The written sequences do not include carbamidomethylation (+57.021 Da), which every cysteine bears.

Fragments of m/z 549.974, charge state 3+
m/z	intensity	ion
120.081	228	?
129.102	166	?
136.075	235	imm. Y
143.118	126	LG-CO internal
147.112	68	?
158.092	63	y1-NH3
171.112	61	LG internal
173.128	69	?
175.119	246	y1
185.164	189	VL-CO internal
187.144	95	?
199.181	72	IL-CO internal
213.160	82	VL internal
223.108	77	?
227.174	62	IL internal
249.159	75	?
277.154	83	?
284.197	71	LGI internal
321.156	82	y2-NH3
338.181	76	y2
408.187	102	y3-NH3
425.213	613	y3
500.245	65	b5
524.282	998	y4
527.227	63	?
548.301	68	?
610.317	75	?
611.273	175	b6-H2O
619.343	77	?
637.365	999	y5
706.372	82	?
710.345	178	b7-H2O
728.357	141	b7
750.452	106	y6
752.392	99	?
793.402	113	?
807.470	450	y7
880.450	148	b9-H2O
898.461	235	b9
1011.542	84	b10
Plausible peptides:
#1 EGANKEVLGILVSYR | 99%
Formula: C73H122N20O23; Theoretical neutral mass: 1646.8992 Da; Share of listed intensity explained: 80%; Bond coverage: 9 of 14; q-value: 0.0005; Organism: Homo sapiens; Observed mass: 1646.900 Da

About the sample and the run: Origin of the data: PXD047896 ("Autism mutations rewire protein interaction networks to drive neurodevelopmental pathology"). The sample was taken from Homo sapiens. The peptides come from proteins digested with trypsin. The experiment used HCD for fragmentation.